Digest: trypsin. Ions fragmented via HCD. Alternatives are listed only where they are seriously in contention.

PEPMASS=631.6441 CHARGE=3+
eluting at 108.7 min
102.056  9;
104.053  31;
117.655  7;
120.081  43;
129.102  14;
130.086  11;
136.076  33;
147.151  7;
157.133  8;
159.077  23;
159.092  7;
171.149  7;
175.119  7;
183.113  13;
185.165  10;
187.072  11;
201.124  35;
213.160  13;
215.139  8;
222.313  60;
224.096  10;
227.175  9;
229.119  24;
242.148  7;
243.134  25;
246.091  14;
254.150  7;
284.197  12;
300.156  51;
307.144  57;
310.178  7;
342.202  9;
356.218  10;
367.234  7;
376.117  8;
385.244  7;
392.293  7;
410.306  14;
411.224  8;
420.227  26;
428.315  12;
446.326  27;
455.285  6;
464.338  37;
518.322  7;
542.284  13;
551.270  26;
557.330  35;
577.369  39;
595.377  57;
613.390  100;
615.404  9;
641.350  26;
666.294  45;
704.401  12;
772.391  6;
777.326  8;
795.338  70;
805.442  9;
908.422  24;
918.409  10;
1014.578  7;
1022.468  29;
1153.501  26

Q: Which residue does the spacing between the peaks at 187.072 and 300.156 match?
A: A residue mass of 113.084, that of leucine or isoleucine (L/I), matches the observed gap of 113.084.

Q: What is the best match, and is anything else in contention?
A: ADLIEVVMNIEDMLC[+57.0215]K [secure, 99%]

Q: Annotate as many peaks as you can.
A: [(307.14, "y(2)"), (420.23, "y(3)"), (551.27, "y(4)"), (666.29, "y(5)"), (795.34, "y(6)"), (908.42, "y(7)"), (1022.47, "y(8)"), (1153.50, "y(9)"), (187.07, "b(2)"), (300.16, "b(3)"), (542.28, "b(5)"), (641.35, "b(6)"), (129.10, "y(1)-18"), (130.09, "y(1)-17"), (777.33, "y(6)-18"), (159.08, "a(2)"), (342.20, "int(DLI)"), (356.22, "int(LIE)"), (376.12, "int(EDM)"), (455.29, "int(LIEV)"), (102.06, "immonium E"), (104.05, "immonium M")]